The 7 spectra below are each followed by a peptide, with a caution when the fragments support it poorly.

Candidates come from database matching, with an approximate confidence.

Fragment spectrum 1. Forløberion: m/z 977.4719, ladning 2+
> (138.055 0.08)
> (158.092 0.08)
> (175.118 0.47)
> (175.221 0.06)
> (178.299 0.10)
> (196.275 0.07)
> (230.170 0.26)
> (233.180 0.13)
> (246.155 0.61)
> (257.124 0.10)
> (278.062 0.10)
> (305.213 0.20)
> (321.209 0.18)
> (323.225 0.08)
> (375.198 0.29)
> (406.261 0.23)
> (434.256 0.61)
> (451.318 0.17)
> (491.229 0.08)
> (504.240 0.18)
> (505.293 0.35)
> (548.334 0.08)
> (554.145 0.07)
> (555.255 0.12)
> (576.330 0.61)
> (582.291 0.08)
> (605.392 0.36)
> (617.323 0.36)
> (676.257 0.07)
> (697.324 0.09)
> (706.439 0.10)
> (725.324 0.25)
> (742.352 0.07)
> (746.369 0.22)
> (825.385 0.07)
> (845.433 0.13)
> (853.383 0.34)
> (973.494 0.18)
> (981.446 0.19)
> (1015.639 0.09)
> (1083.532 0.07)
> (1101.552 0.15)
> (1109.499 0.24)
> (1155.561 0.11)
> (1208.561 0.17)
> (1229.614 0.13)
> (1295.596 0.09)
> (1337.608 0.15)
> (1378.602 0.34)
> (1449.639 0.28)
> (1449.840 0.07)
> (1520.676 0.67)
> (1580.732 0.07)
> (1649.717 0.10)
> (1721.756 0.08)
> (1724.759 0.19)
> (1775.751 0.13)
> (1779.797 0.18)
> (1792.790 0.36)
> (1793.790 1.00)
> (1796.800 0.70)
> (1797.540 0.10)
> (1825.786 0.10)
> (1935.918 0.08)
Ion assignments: 175.118 (y1 +R) | 246.155 (y2 +A) | 375.198 (y3 +E) | 504.240 (y4 +E) | 617.323 (y5 +I) | 746.369 (y6 +Q[+0.9840]) | 845.433 (y7 +V) | 973.494 (y8 +Q) | 1101.552 (y9 +Q) | 1229.614 (y10 +Q) | 1378.602 (y11 +C[+45.9877]) | 1449.639 (y12 +A) | 1520.676 (y13 +A) | 434.256 (b1 +[+304.2071]-E) | 505.293 (b2 +A) | 576.330 (b3 +A) | 725.324 (b4 +C[+45.9877]) | 853.383 (b5 +Q) | 981.446 (b6 +Q) | 1109.499 (b7 +Q) | 1208.561 (b8 +V) | 1337.608 (b9 +Q[+0.9840]) | 158.092 (y1-NH3) | 1083.532 (y9-H2O) | 406.261 (a1) | 548.334 (a3) | 825.385 (a5) | 257.124 (QQ internal) | 278.062 (C[+45.9877]Q internal) | 305.213 (cleaved tag)
Proposed sequence: [+304.2071]-EAAC[+45.9877]QQQVQ[+0.9840]IEEAR (0.90)
Source protein: Agrin (Agrn, A2ASQ1)
Residues: 542-555
Observed mass: 1952.929 Da

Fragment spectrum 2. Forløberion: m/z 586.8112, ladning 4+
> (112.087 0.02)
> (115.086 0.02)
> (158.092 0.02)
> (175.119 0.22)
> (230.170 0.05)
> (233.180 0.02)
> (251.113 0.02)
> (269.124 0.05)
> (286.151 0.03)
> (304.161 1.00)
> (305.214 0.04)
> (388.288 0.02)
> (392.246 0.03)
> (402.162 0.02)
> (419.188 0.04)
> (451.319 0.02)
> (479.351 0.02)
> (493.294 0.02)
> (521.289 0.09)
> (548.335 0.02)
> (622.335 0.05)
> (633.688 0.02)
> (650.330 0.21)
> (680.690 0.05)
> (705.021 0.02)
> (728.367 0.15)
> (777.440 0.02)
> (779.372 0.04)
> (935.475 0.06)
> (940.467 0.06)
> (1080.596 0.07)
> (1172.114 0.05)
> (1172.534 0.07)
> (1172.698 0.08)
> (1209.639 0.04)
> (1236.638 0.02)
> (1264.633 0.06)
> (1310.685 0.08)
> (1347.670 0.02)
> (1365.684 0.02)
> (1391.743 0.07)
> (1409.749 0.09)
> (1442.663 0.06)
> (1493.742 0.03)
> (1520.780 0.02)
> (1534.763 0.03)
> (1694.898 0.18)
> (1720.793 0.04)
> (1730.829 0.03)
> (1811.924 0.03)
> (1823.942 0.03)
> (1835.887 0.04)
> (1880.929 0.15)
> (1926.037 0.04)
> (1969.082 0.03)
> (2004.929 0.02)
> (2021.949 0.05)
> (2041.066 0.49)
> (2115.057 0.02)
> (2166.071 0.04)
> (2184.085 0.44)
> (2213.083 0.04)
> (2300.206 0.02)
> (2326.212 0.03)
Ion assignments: 175.119 (y1 +R) | 304.161 (y2 +E) | 419.188 (y3 +N(+0.98)) | 1080.596 (y6 +TQK(+304.21)) | 1209.639 (y7 +E) | 1310.685 (y8 +T) | 1409.749 (y9 +V) | 1694.898 (y11 +ER) | 1823.942 (y12 +E) | 392.246 (b1 +(+304.21)-S) | 521.289 (b2 +E) | 650.330 (b3 +E) | 779.372 (b4 +E) | 935.475 (b5 +R) | 1264.633 (b8 +VTE) | 1365.684 (b9 +T) | 1493.742 (b10 +Q) | 1926.037 (b11 +K(+304.21)) | 2041.066 (b12 +N(+0.98)) | 158.092 (y1-NH3) | 286.151 (y2-H2O) | 402.162 (y3-NH3) | 1391.743 (y9-H2O) | 1347.670 (b9-H2O) | 493.294 (a2) | 622.335 (a3) | 1236.638 (a8) | 548.335 (K(+304.21)N(+0.98) internal) | 777.440 (TQK(+304.21)N(+0.98) internal) | 112.087 (Imm-R-NH3) | 305.214 (cleaved tag)
Proposed sequence: (+304.21)-SEEERVTETQK(+304.21)N(+0.98)ER (0.99)
Theoretical neutral mass: 2343.2163 Da
Error: -0.3 ppm
Source protein: Radixin (Rdx, P26043)
Residues: 510-523
Observed mass: 2343.216 Da

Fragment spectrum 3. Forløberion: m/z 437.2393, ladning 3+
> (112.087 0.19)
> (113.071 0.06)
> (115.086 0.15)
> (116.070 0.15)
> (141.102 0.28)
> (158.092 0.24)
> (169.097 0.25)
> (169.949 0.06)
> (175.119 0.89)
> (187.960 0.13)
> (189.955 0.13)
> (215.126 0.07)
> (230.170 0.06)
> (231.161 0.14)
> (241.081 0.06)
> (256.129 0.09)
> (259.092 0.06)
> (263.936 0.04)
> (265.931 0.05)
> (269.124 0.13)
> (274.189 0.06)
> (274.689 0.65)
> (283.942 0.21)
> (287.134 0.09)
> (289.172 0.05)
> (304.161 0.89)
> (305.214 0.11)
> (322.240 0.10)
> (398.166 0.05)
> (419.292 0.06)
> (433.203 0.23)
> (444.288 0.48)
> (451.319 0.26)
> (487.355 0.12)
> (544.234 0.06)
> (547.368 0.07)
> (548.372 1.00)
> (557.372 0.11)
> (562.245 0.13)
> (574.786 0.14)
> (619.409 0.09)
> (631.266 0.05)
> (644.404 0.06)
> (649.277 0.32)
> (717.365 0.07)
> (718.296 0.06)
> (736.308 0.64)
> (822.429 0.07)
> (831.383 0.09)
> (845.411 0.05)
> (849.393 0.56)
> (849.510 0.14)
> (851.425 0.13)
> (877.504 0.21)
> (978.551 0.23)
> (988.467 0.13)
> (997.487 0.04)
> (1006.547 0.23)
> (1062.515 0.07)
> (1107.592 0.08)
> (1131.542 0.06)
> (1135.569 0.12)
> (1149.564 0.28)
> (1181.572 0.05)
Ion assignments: 175.119 (y1 +R) | 304.161 (y2 +E) | 433.203 (y3 +E) | 562.245 (y4 +E) | 649.277 (y5 +S) | 736.308 (y6 +S) | 849.393 (y7 +I) | 231.161 (b1^2+ +(+304.21)-R) | 877.504 (b5) | 1006.547 (b6 +E) | 158.092 (y1-NH3) | 287.134 (y2-NH3) | 544.234 (y4-H2O) | 631.266 (y5-H2O) | 718.296 (y6-H2O) | 831.383 (y7-H2O) | 557.372 (b2-NH3) | 644.404 (b3-NH3) | 849.510 (a5) | 978.551 (a6) | 241.081 (EE-H2O internal) | 259.092 (EE internal) | 112.087 (Imm-R-NH3) | 305.214 (cleaved tag)
Proposed sequence: (+304.21)-RISSEEER (0.99)
Theoretical neutral mass: 1308.6958 Da
Error: +0.2 ppm
Source protein: MICOS complex subunit Mic19 (Chchd3, Q9CRB9)
Residues: 110-117
Observed mass: 1308.696 Da
Cleavage: one end was not made by the enzyme

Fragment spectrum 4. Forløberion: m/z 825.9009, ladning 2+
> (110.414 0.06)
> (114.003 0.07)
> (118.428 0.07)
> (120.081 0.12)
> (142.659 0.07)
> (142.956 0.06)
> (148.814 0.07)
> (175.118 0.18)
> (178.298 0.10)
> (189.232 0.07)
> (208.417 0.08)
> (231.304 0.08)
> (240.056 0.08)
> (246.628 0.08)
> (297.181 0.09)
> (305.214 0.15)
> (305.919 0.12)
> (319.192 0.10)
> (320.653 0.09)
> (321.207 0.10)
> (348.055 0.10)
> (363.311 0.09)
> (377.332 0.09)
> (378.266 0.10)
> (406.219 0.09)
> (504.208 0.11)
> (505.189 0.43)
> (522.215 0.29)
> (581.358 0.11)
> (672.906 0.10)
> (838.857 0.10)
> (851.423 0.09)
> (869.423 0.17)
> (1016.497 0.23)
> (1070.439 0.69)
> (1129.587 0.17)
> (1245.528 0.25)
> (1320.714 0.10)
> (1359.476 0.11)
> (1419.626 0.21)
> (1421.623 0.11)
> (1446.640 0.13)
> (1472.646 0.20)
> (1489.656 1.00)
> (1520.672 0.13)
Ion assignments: 175.118 (y1 +R) | 522.215 (y4 +PTC[+45.9877]) | 1245.528 (y10) | 869.423 (b5) | 1016.497 (b6 +F) | 1129.587 (b7 +L) | 504.208 (y4-H2O) | 505.189 (y4-NH3) | 1070.439 (y8-NH3) | 851.423 (b5-H2O) | 378.266 (a1) | 120.081 (Imm-F) | 305.214 (cleaved tag)
Proposed sequence: [+304.2071]-TGTW[+31.9898]SFLPTC[+45.9877]R (0.35)
Observed mass: 1649.787 Da

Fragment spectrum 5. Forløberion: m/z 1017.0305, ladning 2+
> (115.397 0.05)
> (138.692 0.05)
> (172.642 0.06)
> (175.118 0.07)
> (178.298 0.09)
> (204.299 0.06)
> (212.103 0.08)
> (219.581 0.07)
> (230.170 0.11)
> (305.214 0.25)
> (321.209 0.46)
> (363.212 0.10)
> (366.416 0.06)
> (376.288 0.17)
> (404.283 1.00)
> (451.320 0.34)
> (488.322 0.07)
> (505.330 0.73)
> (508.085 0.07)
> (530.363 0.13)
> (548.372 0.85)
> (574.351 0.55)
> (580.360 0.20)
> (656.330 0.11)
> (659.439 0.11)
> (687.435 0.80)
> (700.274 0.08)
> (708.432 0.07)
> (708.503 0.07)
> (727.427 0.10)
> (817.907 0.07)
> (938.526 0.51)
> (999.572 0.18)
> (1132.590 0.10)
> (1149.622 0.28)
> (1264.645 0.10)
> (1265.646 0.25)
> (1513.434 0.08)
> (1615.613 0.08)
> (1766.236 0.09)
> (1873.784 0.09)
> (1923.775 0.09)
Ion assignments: 451.320 (y1 +K[+304.2071]) | 580.360 (y2 +E) | 727.427 (y3 +F) | 938.526 (y5 +PN) | 1149.622 (y7 +PN) | 1264.645 (y8 +D) | 404.283 (b1 +[+304.2071]-V) | 505.330 (b2 +T) | 1132.590 (y7-NH3) | 376.288 (a1) | 305.214 (cleaved tag) | 1265.646 (y8 13C)
Proposed sequence: [+304.2071]-VTC[+45.9877]IDPNPNFEK[+304.2071] picked at isotope +2 (0.85)
Observed mass: 2032.046 Da (M+2 peak)

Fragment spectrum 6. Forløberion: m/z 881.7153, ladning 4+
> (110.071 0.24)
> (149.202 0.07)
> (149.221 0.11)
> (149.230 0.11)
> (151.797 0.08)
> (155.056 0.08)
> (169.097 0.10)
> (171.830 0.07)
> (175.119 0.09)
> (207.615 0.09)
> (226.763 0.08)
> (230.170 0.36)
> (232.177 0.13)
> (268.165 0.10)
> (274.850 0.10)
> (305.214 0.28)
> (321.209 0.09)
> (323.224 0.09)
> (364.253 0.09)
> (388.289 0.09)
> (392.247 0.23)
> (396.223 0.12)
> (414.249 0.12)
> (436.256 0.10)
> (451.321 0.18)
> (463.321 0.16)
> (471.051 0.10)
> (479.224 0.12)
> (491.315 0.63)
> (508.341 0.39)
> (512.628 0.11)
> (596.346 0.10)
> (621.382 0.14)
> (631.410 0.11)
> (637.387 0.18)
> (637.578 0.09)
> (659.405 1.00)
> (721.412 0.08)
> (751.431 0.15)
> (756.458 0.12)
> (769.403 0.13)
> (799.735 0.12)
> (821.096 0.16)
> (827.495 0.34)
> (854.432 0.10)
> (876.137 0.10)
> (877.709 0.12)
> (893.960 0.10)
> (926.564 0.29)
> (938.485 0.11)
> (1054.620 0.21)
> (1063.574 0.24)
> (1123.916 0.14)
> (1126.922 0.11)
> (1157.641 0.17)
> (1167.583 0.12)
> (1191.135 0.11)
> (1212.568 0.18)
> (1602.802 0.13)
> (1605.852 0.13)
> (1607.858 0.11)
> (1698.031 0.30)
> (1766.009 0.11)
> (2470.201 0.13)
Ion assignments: 451.321 (y1 +K[+304.2071]) | 508.341 (y2 +G) | 637.387 (y3 +E) | 751.431 (y4 +N) | 1063.574 (y7 +PNT) | 1212.568 (y8 +C[+45.9877]) | 2470.201 (y16) | 392.247 (b1 +[+304.2071]-S) | 491.315 (b2 +V) | 659.405 (b4 +PA) | 756.458 (b5 +P) | 827.495 (b6 +A) | 926.564 (b7 +V) | 1054.620 (b8 +Q) | 596.346 (b9^2+ +H) | 821.096 (b17^3+) | 364.253 (a1) | 463.321 (a2) | 631.410 (a4) | 169.097 (PA internal) | 268.165 (VPA internal) | 396.223 (PAVQ internal) | 436.256 (PAPAV internal) | 110.071 (Imm-H) | 305.214 (cleaved tag)
Proposed sequence: [+304.2071]-SVPAPAVQHEDTIK[+304.2071]TEC[+45.9877]PNTNEGK[+304.2071] (0.90)
Source protein: MICOS complex subunit Mic60 (Immt, Q8CAQ8)
Residues: 156-179
Observed mass: 3522.832 Da

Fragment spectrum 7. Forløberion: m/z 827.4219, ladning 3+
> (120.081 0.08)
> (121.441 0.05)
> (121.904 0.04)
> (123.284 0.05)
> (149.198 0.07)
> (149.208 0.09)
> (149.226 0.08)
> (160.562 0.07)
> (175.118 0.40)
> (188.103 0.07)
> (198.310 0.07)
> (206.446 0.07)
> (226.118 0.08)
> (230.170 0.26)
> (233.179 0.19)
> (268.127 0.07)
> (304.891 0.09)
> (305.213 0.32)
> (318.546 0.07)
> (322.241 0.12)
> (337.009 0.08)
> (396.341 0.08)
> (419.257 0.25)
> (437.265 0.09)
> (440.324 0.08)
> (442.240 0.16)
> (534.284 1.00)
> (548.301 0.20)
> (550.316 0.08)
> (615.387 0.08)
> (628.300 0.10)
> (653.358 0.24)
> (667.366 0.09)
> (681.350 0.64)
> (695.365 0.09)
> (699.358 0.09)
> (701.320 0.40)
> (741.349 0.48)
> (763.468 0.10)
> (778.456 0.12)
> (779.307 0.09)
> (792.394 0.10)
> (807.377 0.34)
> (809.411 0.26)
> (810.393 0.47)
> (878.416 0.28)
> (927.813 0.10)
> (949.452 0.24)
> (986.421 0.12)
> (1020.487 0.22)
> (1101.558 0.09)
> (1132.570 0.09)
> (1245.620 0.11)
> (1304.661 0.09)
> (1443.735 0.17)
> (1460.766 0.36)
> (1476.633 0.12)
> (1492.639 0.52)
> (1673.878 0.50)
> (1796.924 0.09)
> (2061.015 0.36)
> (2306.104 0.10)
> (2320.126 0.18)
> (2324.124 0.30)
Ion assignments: 175.118 (y1 +R) | 1460.766 (y14) | 1673.878 (y17 +AAA) | 2061.015 (y22) | 807.377 (b6) | 878.416 (b7 +A) | 949.452 (b8 +A) | 1020.487 (b9 +A) | 548.301 (y4-NH3) | 1443.735 (y14-NH3) | 550.316 (a3) | 226.118 (APG internal) | 305.213 (cleaved tag)
Proposed sequence: (+304.21)-DGTGGDAAAPGAAGTQAELPHRR (0.90)
Theoretical neutral mass: 2479.2489 Da
Error: -2.0 ppm
Source protein: Protein ERGIC-53 (Lman1, Q9D0F3)
Residues: 31-53
Observed mass: 2479.244 Da
Cleavage: one end was not made by the enzyme

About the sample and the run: Origin (species): Mus musculus. Proteomic atlas of aging across eight mouse tissues (aorta, brain, heart, kidney, liver, lung, gastrocnemius muscle, abdominal skin) from male mice aged 6, 15, 24 and 30 months, with 4 biological replicates per age. Whole-tissue lysates and, for five tissues, a low-soluble protein-enriched fraction were analysed with TMT16plex labelling, so each multiplexed run combines all ages. Enzyme: trypsin. The mass spectrometer was Orbitrap Fusion Lumos.